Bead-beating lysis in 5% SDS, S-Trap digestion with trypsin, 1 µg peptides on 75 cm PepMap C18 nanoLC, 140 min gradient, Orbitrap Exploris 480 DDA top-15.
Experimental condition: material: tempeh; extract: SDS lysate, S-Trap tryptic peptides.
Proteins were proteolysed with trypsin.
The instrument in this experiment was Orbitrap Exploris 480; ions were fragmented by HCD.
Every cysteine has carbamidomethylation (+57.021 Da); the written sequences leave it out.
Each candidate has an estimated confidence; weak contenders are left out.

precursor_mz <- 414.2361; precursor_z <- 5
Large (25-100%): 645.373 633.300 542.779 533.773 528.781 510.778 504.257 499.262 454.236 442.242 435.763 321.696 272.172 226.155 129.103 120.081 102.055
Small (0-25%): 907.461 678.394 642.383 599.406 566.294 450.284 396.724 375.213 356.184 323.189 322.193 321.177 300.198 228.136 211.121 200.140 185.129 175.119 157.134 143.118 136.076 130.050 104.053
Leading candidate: RVRNDLENSLPKPYLPR (confident)
Elemental formula: C91H151N29O26; Monoisotopic mass: 2066.1385 Da; Mass error: +2.7 ppm; Share of listed intensity explained: 41%; Precursor neutral mass: 2066.144 Da; Residues whose order the peaks leave open: R1-D5, L6-E7, P11-K12, P13-L15
Assigned peaks:
m/z 102.055: imm(E)
m/z 120.081: b2-NH3(2+)
m/z 136.076: imm(Y)
m/z 175.119: y1
m/z 272.172: y2
m/z 321.177: b5(2+)
m/z 323.189: y5(2+)
m/z 435.763: y7(2+)
m/z 442.242: b7(2+)
m/z 499.262: b8(2+)
m/z 533.773: b9-H2O(2+)
m/z 542.779: b9(2+)
m/z 645.373: y5